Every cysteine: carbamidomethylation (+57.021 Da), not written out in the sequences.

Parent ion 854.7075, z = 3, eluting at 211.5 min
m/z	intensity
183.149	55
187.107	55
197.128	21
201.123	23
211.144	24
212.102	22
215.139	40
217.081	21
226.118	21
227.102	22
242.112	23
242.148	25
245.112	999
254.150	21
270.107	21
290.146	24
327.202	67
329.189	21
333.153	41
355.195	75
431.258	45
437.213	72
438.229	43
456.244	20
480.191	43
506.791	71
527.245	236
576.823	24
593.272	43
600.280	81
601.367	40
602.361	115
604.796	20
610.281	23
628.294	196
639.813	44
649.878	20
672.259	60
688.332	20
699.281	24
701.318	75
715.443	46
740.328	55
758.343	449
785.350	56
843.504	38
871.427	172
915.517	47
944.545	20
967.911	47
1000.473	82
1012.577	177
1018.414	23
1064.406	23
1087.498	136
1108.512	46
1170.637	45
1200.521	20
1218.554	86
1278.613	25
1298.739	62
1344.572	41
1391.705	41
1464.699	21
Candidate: GDPSGITPGDCSSLMSEIGTYFDR, firm
Mods: only the fixed ones; Molecular formula: C107H164N28O41S2; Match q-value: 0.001; Precursor neutral mass: 2561.101 Da; Specificity: one end was not made by the enzyme; Stretches of unproven order: G1-P3, S4-I6, P8-L14, D23-R24
Interpreted peaks:
183.149	55	n/a
187.107	55	n/a
197.128	21	n/a
201.123	23	n/a
211.144	24	n/a
212.102	22	n/a
215.139	40	n/a
217.081	21	n/a
226.118	21	n/a
227.102	22	n/a
242.112	23	a3
242.148	25	n/a
245.112	999	n/a
254.150	21	n/a
270.107	21	b3
290.146	24	y2
327.202	67	n/a
329.189	21	n/a
333.153	41	n/a
355.195	75	int PSGI
431.258	45	n/a
437.213	72	y3
438.229	43	n/a
456.244	20	int PSGIT
480.191	43	n/a
506.791	71	n/a
527.245	236	b6
576.823	24	n/a
593.272	43	n/a
600.280	81	y4
601.367	40	n/a
602.361	115	n/a
604.796	20	n/a
610.281	23	b7-18
628.294	196	b7
639.813	44	n/a
649.878	20	n/a
672.259	60	n/a
688.332	20	n/a
699.281	24	n/a
701.318	75	y5
715.443	46	n/a
740.328	55	y6-18
758.343	449	y6
785.350	56	n/a
843.504	38	n/a
871.427	172	y7
915.517	47	n/a
944.545	20	n/a
967.911	47	y17^2+
1000.473	82	y8
1012.577	177	n/a
1018.414	23	n/a
1064.406	23	n/a
1087.498	136	y9
1108.512	46	n/a
1170.637	45	n/a
1200.521	20	y10-18
1218.554	86	y10
1278.613	25	n/a
1298.739	62	n/a
1344.572	41	b14
1391.705	41	n/a
1464.699	21	n/a

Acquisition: In terms of species, the sample is from Phormidium sp. OSCR. The sample: material: cell pellet; treatment: 13C-bicarbonate (2% 13C); setting: stirred photobioreactor, 16:8 h light:dark. The protease used was trypsin. How were the spectra acquired? On Q Exactive, using HCD.